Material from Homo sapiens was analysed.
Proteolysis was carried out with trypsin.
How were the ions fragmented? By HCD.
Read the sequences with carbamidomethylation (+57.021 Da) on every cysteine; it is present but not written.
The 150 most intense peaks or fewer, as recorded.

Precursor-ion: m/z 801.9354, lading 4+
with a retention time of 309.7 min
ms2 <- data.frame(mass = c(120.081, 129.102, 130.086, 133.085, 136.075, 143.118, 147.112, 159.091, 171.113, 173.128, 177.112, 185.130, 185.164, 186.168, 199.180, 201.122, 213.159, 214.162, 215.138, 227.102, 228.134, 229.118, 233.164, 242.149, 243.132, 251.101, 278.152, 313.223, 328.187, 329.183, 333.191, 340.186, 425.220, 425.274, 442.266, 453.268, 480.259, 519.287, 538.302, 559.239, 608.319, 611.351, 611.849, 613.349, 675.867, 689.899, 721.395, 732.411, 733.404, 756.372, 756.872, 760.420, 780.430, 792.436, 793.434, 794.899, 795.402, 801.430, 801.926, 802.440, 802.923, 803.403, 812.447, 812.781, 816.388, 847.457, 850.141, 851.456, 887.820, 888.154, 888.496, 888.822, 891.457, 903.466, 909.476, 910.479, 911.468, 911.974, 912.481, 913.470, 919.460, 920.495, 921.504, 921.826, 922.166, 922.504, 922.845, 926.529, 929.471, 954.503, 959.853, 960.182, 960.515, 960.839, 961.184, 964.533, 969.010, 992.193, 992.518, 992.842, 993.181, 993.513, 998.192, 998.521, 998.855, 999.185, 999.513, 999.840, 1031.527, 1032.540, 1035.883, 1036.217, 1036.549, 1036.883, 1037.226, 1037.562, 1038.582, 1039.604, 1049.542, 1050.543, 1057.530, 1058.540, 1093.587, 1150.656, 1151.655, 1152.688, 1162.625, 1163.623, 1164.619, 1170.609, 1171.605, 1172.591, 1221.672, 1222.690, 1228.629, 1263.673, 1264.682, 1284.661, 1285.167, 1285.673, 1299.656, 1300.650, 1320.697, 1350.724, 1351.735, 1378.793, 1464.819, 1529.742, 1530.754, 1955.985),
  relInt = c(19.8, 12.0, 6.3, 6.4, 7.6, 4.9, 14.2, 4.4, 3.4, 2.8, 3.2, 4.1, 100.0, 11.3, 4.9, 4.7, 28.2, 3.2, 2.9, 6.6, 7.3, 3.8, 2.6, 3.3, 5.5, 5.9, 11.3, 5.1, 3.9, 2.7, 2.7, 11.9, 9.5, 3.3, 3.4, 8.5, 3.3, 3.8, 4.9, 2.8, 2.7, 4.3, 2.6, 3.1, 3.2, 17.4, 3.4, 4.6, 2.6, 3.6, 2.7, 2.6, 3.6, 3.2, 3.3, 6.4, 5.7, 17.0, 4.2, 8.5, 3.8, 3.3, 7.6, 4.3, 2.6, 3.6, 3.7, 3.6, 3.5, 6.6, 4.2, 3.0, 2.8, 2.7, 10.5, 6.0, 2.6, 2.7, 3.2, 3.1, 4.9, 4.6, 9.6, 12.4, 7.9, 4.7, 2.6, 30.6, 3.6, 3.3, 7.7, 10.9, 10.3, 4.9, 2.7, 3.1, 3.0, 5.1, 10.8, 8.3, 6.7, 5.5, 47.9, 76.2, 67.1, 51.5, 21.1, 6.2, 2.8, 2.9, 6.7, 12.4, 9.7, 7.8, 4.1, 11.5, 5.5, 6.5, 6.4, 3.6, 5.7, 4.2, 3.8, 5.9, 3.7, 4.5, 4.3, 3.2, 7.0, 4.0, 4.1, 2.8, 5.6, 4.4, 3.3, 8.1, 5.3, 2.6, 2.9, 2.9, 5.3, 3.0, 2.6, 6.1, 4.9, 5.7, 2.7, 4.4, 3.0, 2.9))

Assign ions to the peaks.
147.112 y1, 278.152 y2, 425.220 y3, 538.302 y4, 780.430 y6, 909.476 y7, 1037.562 y8, 519.287 y8++, 1150.656 y9, 1221.672 y10, 611.351 y10++, 1350.724 y11, 675.867 y11++, 732.411 y12++, 847.457 y14++, 608.319 y15+++, 1032.540 y17++, 887.820 y22+++, 921.504 y23+++, 959.853 y24+++, 998.192 y25+++, 1035.883 y26+++, 213.159 b2, 328.187 b3, 992.518 b17++, 129.102 y1-H2O, 130.086 y1-NH3, 891.457 y7-H2O, 903.466 y15-NH3++, 185.164 a2, 801.926 precursor++++, 185.130 internal AL, 201.122 internal ID-CO, 215.138 internal IT, 228.134 internal NI, 229.118 internal ID, 242.149 internal LQ, 243.132 internal LE, 313.223 internal ALK, 329.183 internal TNI, 442.266 internal EALK, 120.081 Imm-F, 186.168 a2 iso1, 214.162 b2 iso1, 611.849 y10++ iso1, 888.154 y22+++ iso1, 888.496 y22+++ iso2, 888.822 y22+++ iso3, 910.479 y7 iso1, 960.182 y24+++ iso1, 960.515 y24+++ iso2, 998.521 y25+++ iso1, 998.855 y25+++ iso2, 999.185 y25+++ iso3, 1036.217 y26+++ iso1, 1036.549 y26+++ iso2, 1036.883 y26+++ iso3, 1151.655 y9 iso1, 1351.735 y11 iso1

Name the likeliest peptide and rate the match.
1. VIDDTNITRLQLETEIEALKEELLFMK - 0.99